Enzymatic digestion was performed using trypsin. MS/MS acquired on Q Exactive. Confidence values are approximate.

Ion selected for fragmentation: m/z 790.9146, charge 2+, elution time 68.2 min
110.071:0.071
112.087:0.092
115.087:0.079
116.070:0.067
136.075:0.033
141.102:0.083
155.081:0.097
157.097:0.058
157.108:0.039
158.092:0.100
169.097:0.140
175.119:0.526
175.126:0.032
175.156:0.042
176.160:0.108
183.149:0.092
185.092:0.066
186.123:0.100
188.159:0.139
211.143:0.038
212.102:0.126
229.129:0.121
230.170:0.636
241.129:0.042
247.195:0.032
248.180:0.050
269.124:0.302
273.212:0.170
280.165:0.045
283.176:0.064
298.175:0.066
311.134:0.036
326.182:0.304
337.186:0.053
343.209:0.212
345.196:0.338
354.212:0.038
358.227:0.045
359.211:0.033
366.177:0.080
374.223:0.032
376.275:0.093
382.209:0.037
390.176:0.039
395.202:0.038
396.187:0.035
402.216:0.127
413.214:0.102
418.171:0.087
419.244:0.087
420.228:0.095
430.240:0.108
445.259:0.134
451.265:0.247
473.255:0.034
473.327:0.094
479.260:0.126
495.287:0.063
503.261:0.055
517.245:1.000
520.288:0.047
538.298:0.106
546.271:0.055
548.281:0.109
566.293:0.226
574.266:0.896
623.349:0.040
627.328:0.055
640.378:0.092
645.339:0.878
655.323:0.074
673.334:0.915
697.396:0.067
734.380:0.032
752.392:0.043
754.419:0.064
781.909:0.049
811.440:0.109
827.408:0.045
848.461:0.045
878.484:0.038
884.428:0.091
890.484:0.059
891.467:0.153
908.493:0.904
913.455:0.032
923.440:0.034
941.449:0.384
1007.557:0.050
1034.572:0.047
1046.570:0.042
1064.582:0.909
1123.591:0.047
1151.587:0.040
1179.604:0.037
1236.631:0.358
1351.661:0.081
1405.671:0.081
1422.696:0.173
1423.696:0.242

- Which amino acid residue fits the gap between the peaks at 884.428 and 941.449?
  The two peaks differ by 57.021; this matches glycine (G), residue mass 57.021.

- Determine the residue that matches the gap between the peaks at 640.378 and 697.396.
  The two peaks differ by 57.018; this matches glycine (G), residue mass 57.021.

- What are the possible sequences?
  (tmt)-DGDGVPGGGPLSPAR
Certainty: almost certain, 99%

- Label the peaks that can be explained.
  imm. R-NH3 112.09 | internal PA-CO 141.10 | internal PG 155.08 | internal GV 157.10 | y1-H2O+ 157.11 | y1-NH3+ 158.09 | internal PA 169.10 | y1+ 175.12 | internal PL-CO 183.15 | internal SP 185.09 | internal PL 211.14 | internal PGG 212.10 | y2-NH3+ 229.13 | tag ion 230.17 | internal PGGG 269.12 | internal PLS-H2O 280.17 | internal PLS 298.18 | y3-NH3+ 326.18 | y3+ 343.21 | b1+ 345.20 | internal PGGGP 366.18 | a2+ 374.22 | b2+ 402.22 | y4-NH3+ 413.21 | y4+ 430.24 | internal PGGGPL 479.26 | b3+ 517.25 | a4+ 546.27 | b4+ 574.27 | y6-NH3+ 623.35 | y6+ 640.38 | a5+ 645.34 | b5-H2O+ 655.32 | b5+ 673.33 | y7+ 697.40 | y8+ 754.42 | precursor-H2O++ 781.91 | y9+ 811.44 | b7+ 827.41 | b8+ 884.43 | y10-H2O+ 890.48 | y10-NH3+ 891.47 | y10+ 908.49 | a9+ 913.46 | b9-H2O+ 923.44 | b9+ 941.45 | y11+ 1007.56 | y12-H2O+ 1046.57 | y12+ 1064.58 | a11+ 1123.59 | b11+ 1151.59 | y13+ 1179.60 | y14+ 1236.63

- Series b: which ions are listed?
  b1, b2, b3, b4, b5, b7, b8, b9 and b11.

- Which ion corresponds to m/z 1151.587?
  m/z 1151.587 is due to b11+, that is, the first 11 residues (DGDGVPGGGPL), charge 1+.

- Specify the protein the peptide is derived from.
  Rho guanine nucleotide exchange factor 1 (ARHGEF1, Q92888), residues 852 to 866.